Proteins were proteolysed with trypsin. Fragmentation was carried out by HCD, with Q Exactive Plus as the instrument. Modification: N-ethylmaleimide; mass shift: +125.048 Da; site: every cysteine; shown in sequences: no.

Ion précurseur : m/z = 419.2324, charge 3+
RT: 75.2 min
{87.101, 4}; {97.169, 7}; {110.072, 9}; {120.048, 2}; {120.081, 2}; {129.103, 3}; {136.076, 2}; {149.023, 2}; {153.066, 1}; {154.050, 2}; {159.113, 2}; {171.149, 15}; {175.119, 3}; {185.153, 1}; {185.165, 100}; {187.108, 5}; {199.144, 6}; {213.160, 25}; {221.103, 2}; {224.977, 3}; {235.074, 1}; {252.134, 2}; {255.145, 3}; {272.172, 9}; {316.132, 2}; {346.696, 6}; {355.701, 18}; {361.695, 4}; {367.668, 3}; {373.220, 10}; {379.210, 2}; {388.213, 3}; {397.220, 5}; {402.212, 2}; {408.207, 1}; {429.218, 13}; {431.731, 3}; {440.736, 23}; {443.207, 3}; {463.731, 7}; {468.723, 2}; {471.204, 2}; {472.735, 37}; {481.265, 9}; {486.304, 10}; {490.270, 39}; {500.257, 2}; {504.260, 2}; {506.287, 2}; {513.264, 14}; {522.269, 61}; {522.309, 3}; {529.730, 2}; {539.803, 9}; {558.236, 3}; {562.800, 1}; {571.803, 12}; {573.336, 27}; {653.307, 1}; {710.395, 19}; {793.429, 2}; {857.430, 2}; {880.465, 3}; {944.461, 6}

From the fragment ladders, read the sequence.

The precursor's neutral mass is 1254.675 Da, given m/z 419.2324 and charge 3+.

Series: y; read from: C-terminus; start: water plus a proton (19.018):
y1 175.119: +156.101 = R
y2 272.172: +97.053 = P
y3 373.220: +101.048 = T
y4 486.304: +113.084 = L/I
y5 573.336: +87.032 = S
y6 710.395: +137.059 = H
y7 857.430: +147.035 = M(+15.99)
y8 944.461: +87.031 = S
Whole peptide (MH+) minus the last y ion: 311.22 = a gap that this step does not resolve

So far the sequence reads <311.22>SM(ox)HSLTPR, with masses in place of the unread parts. I and L are not distinguished.

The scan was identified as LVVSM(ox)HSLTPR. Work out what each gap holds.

311.22 Da is LVV, whose residues add up to 311.221.
The whole peptide comes to 1254.675 Da, against 1254.675 measured.

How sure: 0.99
Peak identities: 185.165 [a2] | 522.269 [y9^2] | 490.270 [y9-64^2] | 472.735 [y8^2] | 573.336 [y5] | 213.160 [b2] | 440.736 [y8-64^2] | 710.395 [y6] | 355.701 [y6^2] | 171.149 [int(VV-28)] | 513.264 [y9-18^2] | 429.218 [y7^2] | 571.803 [y10^2] | 373.220 [y3] | 486.304 [y4] | 272.172 [y2] | 539.803 [y10-64^2] | 110.072 [imm H] | 463.731 [y8-18^2] | 346.696 [y6-18^2] | 199.144 [int(VV)] | 944.461 [y8] | 397.220 [y7-64^2] | 187.108 [int(VS)] | 175.119 [y1] | 255.145 [y2-17] | 880.465 [y8-64] | 471.204 [int(VSM(ox)H)] | 793.429 [y7-64] | 159.113 [int(VS-28)] | 857.430 [y7] | 235.074 [int(SM(ox))] | 562.800 [y10-18^2]